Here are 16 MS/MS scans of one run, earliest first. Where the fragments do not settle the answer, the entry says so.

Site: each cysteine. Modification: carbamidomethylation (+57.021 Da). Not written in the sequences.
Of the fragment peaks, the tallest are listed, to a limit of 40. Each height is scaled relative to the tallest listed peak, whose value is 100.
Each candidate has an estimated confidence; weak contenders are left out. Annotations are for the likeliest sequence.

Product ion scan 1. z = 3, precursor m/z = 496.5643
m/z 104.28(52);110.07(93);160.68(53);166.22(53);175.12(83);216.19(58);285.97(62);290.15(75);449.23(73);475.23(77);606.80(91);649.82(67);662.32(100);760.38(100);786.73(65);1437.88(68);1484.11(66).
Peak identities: 175.12 [y1], 290.15 [y2], 760.38 [y6], 606.80 [y10++], 662.32 [y11-NH3++], 475.23 [p-CH4SO+++], 110.07 [immonium H]
Best hit: M(+15.99)QEVSHEEIVDR
Probability: 0.90

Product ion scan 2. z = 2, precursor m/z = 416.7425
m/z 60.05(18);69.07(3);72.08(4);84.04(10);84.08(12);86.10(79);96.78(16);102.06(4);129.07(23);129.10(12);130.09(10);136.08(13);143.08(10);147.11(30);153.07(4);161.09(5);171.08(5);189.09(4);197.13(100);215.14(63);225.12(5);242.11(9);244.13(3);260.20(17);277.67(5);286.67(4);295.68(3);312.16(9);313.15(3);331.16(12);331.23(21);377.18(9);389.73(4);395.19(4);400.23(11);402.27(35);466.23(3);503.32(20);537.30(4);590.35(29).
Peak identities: 147.11 [y1], 260.20 [y2], 331.23 [y3], 402.27 [y4], 503.32 [y5], 590.35 [y6], 295.68 [y6++], 129.10 [y1-H2O], 130.09 [y1-NH3], 286.67 [y6-H2O++], 225.12 [b2-H2O], 312.16 [b3-H2O], 102.06 [a1], 215.14 [a2], 143.08 [internal AA], 161.09 [internal ST-CO], 171.08 [internal ST-H2O], 189.09 [internal ST], 244.13 [internal TAA], 331.16 [internal STAA], 60.05 [immonium S], 84.04 [immonium E-H2O], 84.08 [immonium K-NH3], 86.10 [immonium L/I]
Best hit: EISTAALK
Probability: 0.99

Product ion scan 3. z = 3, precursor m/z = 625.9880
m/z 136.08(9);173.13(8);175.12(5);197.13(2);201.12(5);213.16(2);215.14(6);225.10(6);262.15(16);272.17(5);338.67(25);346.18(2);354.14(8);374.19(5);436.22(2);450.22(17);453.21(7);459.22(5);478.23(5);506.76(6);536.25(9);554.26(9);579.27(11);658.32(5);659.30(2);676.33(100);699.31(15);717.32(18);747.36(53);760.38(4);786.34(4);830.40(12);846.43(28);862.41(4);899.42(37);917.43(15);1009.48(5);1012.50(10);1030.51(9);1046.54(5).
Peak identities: 175.12 [y1], 262.15 [y2], 478.23 [y4], 579.27 [y5], 676.33 [y6], 338.67 [y6++], 747.36 [y7], 374.19 [y7++], 846.43 [y8], 1046.54 [y10], 225.10 [b2], 354.14 [b3], 453.21 [b4], 554.26 [b5], 717.32 [b6], 830.40 [b7], 917.43 [b8], 459.22 [b8++], 1030.51 [b9], 658.32 [y6-H2O], 659.30 [y6-NH3], 536.25 [b5-H2O], 699.31 [b6-H2O], 899.42 [b8-H2O], 450.22 [b8-H2O++], 1012.50 [b9-H2O], 506.76 [b9-H2O++], 173.13 [internal VT-CO], 201.12 [internal VT], 213.16 [internal LV], 136.08 [immonium Y]
Best hit: SHEVTYISLVAPTSESR
Probability: 0.99

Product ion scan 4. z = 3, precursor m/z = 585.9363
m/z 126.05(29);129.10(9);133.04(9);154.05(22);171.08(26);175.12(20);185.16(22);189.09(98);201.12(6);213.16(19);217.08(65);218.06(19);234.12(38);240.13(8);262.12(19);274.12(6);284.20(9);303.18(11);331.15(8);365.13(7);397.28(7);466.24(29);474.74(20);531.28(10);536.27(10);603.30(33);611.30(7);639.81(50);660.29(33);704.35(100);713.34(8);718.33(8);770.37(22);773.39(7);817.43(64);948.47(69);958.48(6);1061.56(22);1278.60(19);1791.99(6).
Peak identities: 175.12 [y1], 303.18 [y2], 466.24 [y3], 603.30 [y4], 704.35 [y5], 817.43 [y6], 948.47 [y7], 474.74 [y7++], 1061.56 [y8], 531.28 [y8++], 611.30 [y9++], 1278.60 [y10], 639.81 [y10++], 713.34 [y11++], 770.37 [y12++], 217.08 [b2], 189.09 [a2], 218.06 [internal GC], 234.12 [internal NF-CO], 262.12 [internal NF], 274.12 [internal CL], 331.15 [internal GCL], 365.13 [internal FGC], 133.04 [immonium C(cam)]
Best hit: SENFGCLMITHYQR
Probability: 0.99

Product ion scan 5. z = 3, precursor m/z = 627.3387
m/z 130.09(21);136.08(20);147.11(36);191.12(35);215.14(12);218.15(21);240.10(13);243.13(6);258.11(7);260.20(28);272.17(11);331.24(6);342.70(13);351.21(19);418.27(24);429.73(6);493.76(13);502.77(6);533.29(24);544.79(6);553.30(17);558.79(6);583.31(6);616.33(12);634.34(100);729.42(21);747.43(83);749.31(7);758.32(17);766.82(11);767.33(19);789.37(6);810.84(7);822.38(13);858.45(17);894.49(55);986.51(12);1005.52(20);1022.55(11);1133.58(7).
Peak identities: 147.11 [y1], 218.15 [y2], 331.24 [y3], 418.27 [y4], 533.29 [y5], 634.34 [y6], 747.43 [y7], 894.49 [y8], 1022.55 [y9], 616.33 [b5], 729.42 [b6], 858.45 [b7], 429.73 [b7++], 986.51 [b8], 493.76 [b8++], 1133.58 [b9], 130.09 [y1-NH3], 1005.52 [y9-NH3], 502.77 [y9-H2O++], 558.79 [b9-NH3++], 215.14 [internal LT], 240.10 [internal EQ-H2O], 243.13 [internal EI], 258.11 [internal EQ]
Best hit: KTKEEIEQFLTDSLAK
Probability: 0.99

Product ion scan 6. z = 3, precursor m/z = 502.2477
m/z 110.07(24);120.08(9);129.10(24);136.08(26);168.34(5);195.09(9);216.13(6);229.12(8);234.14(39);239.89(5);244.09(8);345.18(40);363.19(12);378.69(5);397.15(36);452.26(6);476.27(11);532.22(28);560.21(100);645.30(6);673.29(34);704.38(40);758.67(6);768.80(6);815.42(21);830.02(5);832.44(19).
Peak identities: 234.14 [y2], 363.19 [y3], 476.27 [y4], 704.38 [y6], 832.44 [y7], 195.09 [b2], 397.15 [b4], 560.21 [b5], 673.29 [b6], 129.10 [y1-H2O], 216.13 [y2-H2O], 345.18 [y3-H2O], 815.42 [y7-NH3], 532.22 [a5], 645.30 [a6], 229.12 [internal DL], 244.09 [internal QD], 110.07 [immonium H], 136.08 [immonium Y]
Best hit: HGSDYLQDLLESK
Probability: 0.99

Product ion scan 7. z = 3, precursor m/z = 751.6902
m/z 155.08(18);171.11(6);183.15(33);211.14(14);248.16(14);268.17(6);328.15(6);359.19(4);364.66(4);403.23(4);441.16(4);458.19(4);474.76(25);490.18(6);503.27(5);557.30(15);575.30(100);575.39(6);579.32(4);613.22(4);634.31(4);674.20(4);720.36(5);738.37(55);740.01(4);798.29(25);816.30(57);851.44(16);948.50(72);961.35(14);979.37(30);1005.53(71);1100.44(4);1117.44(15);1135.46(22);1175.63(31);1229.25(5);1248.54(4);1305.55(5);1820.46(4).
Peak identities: 248.16 [y2], 575.30 [y5], 738.37 [y6], 851.44 [y7], 948.50 [y8], 474.76 [y8++], 1005.53 [y9], 503.27 [y9++], 1175.63 [y11], 458.19 [b4], 816.30 [b8], 979.37 [b9], 1135.46 [b11], 1248.54 [b12], 1305.55 [b13], 359.19 [y3-H2O], 557.30 [y5-H2O], 720.36 [y6-H2O], 579.32 [y11-H2O++], 441.16 [b4-NH3], 613.22 [b6-NH3], 798.29 [b8-H2O], 961.35 [b9-H2O], 1117.44 [b11-H2O], 155.08 [internal GP], 171.11 [internal GL], 183.15 [internal PI-CO], 211.14 [internal PI], 268.17 [internal LGP], 328.15 [internal PTE]
Best hit: QAEEDGADYVGLGPIYPTETK
Probability: 0.65
Lower-ranked matches: QAEEDGADYVGIGPIYPTETK (confidence 0.30)
The sequence fits with Ile and with Leu.

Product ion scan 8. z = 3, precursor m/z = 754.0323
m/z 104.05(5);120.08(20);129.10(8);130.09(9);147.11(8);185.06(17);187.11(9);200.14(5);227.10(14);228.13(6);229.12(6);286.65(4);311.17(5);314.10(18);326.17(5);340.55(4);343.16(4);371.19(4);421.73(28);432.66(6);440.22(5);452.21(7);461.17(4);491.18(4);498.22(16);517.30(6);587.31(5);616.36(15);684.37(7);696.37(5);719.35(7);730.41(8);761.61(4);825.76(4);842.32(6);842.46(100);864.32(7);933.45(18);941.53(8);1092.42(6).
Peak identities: 147.11 [y1], 517.30 [y5], 616.36 [y6], 842.46 [y8], 421.73 [y8++], 941.53 [y9], 491.18 [b4], 864.32 [b7], 1092.42 [b9], 129.10 [y1-H2O], 130.09 [y1-NH3], 200.14 [internal VQ-CO], 227.10 [internal PE], 228.13 [internal VQ], 229.12 [internal ID], 326.17 [internal VPE], 343.16 [internal DVQ], 371.19 [internal VGDV], 498.22 [internal PEVGD], 104.05 [immonium M]
Best hit: MTEEMNQIDVQVPEVGDVVK
Probability: 0.90

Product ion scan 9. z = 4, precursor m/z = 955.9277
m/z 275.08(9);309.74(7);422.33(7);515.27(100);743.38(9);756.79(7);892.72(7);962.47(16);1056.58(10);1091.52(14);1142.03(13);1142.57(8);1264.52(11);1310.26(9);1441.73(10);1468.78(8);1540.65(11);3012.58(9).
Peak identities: 515.27 [y4], 743.38 [y6], 1056.58 [y9], 1468.78 [y13], 962.47 [y17++], 1091.52 [y20++], 1142.03 [y21++], 275.08 [internal CN]
Best hit: AIENQCFVAACNCTGSNPDNEFAGHSLIIDPWGR
Probability: 0.60

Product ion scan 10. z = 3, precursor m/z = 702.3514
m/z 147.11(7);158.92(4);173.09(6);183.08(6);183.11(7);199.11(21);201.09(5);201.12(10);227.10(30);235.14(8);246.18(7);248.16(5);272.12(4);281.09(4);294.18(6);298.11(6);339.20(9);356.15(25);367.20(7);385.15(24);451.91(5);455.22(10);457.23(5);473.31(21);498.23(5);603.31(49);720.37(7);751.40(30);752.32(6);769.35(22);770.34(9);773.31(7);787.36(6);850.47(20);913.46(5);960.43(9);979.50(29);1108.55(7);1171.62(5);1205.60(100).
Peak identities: 147.11 [y1], 246.18 [y2], 473.31 [y4], 751.40 [y6], 850.47 [y7], 979.50 [y8], 1108.55 [y9], 1205.60 [y10], 603.31 [y10++], 201.09 [b2], 272.12 [b3], 787.36 [b8], 183.08 [b2-H2O], 367.20 [b4-H2O], 769.35 [b8-H2O], 770.34 [b8-NH3], 173.09 [a2], 183.11 [internal LS-H2O], 199.11 [internal PE-CO], 201.12 [internal LS], 227.10 [internal PE], 356.15 [internal PEE], 455.22 [internal PEEV]
Best hit: EAALSNNSIPEEVYDNLVK
Probability: 0.99

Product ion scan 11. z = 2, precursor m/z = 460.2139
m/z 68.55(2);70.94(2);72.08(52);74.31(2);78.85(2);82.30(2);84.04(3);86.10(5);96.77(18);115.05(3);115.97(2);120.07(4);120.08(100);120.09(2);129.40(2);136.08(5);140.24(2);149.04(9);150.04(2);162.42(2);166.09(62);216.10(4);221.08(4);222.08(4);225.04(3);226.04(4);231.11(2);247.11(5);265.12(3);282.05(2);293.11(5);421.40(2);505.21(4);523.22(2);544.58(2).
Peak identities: 166.09 [y1], 293.11 [b2], 523.22 [b4-H2O], 265.12 [a2], 216.10 [internal TN], 72.08 [immonium V], 84.04 [immonium E-H2O], 120.08 [immonium F], 136.08 [immonium Y]
Best hit: EYFTNVF
Probability: 0.55

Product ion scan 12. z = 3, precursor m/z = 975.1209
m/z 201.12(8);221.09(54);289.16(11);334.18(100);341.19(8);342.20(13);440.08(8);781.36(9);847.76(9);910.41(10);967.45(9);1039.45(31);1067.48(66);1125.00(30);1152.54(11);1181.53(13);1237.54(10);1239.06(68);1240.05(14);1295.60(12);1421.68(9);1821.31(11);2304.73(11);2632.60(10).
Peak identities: 781.36 [y6], 910.41 [y7], 1039.45 [y8], 1152.54 [y9], 1067.48 [y18++], 1125.00 [y19++], 1181.53 [y20++], 1239.06 [y21++], 1295.60 [y22++], 221.09 [b2], 334.18 [b3], 342.20 [internal LID]
Best hit: GYLIDLDGTMYNGTEKIEEACEFVR
Probability: 0.90

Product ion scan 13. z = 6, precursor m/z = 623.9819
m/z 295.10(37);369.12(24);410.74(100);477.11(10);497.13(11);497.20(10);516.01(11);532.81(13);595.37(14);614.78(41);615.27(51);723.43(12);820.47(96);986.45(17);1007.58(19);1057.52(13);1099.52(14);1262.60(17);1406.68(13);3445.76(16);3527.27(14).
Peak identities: 595.37 [y5], 723.43 [y6], 820.47 [y7], 410.74 [y7++], 532.81 [y9++], 1057.52 [b9]
Best hit: EKIEADEELYLIDVREDEEVAEGMIPQAVHIR
Probability: 0.60

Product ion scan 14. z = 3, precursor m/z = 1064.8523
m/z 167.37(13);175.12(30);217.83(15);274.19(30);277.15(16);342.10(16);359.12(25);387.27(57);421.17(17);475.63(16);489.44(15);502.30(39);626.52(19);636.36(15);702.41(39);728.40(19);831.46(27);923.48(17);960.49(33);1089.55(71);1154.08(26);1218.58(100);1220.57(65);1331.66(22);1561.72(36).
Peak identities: 175.12 [y1], 274.19 [y2], 387.27 [y3], 502.30 [y4], 702.41 [y6], 831.46 [y7], 960.49 [y8], 1089.55 [y9], 1218.58 [y10], 1331.66 [y11], 1561.72 [y13], 277.15 [b2], 1220.57 [b12], 728.40 [b7-NH3], 359.12 [internal QDD]
Best hit: YLLANGLGSDTDIAVQDDIEEEESLDIVR
Probability: 0.90

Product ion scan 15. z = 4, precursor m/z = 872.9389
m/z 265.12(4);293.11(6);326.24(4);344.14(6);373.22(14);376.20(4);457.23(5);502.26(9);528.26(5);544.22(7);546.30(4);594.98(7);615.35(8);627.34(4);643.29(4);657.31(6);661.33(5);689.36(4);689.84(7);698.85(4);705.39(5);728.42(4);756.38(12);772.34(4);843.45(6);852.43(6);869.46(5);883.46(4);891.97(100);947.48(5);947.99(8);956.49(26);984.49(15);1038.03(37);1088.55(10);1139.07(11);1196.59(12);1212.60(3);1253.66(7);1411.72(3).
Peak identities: 373.22 [y3], 502.26 [y4], 615.35 [y5], 728.42 [y6], 705.39 [y12++], 843.45 [y14++], 891.97 [y15++], 594.98 [y15+++], 956.49 [y16++], 1038.03 [y17++], 1088.55 [y18++], 1139.07 [y19++], 1196.59 [y20++], 326.24 [b3], 627.34 [b6], 756.38 [b7], 869.46 [b8], 984.49 [b9], 1212.60 [b11], 883.46 [y15-NH3++], 947.48 [y16-H2O++], 947.99 [y16-NH3++], 265.12 [internal TY], 293.11 [internal YE], 344.14 [internal LDD], 457.23 [internal LLDD]
Best hit: VLLDDAELDLDTTYEPFERPLGEELLEPTR
Probability: 0.99

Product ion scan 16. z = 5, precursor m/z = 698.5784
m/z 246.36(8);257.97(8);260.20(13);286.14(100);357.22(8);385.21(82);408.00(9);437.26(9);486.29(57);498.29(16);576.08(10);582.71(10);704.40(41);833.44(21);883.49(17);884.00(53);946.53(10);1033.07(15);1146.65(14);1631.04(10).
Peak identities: 260.20 [y2], 486.29 [y4], 704.40 [y6], 833.44 [y7], 946.53 [y8], 1146.65 [y10], 883.49 [y16++], 1033.07 [y19++], 286.14 [b3], 385.21 [b4], 498.29 [b5], 357.22 [a4]
Best hit: DVAVIGGGNSGIEAAIDLAGIVNHVTVLEFAPELK
Probability: 0.90

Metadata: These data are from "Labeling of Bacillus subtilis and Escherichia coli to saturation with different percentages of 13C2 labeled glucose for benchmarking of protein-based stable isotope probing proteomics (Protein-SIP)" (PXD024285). The study covers Escherichia coli and Bacillus subtilis subsp. subtilis 6051-HGW. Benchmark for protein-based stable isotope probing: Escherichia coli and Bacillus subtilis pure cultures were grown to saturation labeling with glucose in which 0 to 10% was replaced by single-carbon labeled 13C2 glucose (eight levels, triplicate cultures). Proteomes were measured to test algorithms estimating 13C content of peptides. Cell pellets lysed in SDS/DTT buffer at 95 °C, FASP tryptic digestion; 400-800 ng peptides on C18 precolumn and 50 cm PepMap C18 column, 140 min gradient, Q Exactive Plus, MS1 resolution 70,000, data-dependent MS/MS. Sample conditions: strain: ATCC 6051; material: cells; medium: Bacillus minimal medium with glucose; treatment: glucose-2-13C labeling; dose: 0% 13C2 glucose (natural abundance). Digestion of the proteins employed trypsin. Mass spectrometer Q Exactive Plus, fragmentation HCD.